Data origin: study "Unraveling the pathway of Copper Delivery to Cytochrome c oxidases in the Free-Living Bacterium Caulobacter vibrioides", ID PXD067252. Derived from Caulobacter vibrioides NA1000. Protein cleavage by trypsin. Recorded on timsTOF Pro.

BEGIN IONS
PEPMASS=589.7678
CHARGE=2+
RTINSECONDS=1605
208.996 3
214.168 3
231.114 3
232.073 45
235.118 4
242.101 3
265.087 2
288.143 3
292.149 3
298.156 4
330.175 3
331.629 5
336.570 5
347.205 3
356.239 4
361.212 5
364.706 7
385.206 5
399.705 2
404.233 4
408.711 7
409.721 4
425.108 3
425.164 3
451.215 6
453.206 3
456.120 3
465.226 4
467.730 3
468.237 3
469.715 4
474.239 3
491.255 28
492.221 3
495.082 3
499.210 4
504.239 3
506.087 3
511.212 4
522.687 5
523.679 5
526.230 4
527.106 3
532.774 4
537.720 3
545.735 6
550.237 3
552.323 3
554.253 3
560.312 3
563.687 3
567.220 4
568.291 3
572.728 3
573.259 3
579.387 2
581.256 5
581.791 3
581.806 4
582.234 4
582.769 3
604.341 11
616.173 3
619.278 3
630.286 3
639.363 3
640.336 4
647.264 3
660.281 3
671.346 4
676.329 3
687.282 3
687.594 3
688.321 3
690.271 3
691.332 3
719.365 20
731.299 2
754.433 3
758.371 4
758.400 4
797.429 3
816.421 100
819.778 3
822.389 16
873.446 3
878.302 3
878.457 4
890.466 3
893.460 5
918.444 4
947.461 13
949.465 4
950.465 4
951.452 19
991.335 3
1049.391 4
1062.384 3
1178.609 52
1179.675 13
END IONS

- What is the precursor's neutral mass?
  Neutral mass = 2 × (m/z − 1.00728) = 1177.521 Da.

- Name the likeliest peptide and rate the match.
  AC[Carbamidomethyl]MPDLSGTAR (confident)

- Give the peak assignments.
  b2 232.073 | y3-NH3 330.175 | y3 347.205 | y8-H2O^2 399.705 | y4 404.233 | y8^2 408.711 | y9-H2O^2 465.226 | y9^2 474.239 | y5 491.255 | y10-NH3^2 545.735 | y10^2 554.253 | prec-NH3^2 581.256 | y6 604.341 | y7 719.365 | y8 816.421 | y9 947.461